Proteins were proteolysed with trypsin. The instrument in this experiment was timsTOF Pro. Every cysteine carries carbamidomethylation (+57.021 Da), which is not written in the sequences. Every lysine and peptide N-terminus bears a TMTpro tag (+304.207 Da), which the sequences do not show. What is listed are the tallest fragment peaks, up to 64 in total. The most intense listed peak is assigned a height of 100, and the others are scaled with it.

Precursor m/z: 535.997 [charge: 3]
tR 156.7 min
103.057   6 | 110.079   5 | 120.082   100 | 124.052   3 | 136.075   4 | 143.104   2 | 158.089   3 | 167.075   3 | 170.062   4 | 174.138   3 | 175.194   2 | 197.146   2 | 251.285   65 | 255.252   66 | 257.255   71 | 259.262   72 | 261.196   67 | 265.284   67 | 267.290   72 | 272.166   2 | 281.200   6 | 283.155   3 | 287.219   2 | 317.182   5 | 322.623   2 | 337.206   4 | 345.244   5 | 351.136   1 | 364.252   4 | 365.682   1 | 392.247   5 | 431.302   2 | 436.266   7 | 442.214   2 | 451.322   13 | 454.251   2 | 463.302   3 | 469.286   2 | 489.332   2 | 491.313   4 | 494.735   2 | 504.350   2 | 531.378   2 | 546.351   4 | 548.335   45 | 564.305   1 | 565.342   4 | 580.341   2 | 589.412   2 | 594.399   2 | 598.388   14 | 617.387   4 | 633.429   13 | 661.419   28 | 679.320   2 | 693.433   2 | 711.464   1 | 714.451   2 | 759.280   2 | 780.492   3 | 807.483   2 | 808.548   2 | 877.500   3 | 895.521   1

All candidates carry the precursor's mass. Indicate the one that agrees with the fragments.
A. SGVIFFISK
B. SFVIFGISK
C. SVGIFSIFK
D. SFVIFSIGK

C, sequence SVGIFSIFK.

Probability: 0.99
Assignments:
120.082 → immonium F
364.252 → a1
392.247 → b1
451.322 → y1
491.313 → b2
548.335 → b3
598.388 → y2
633.429 → a4
661.419 → b4
711.464 → y3
780.492 → y4-H2O
877.500 → b6-H2O
895.521 → b6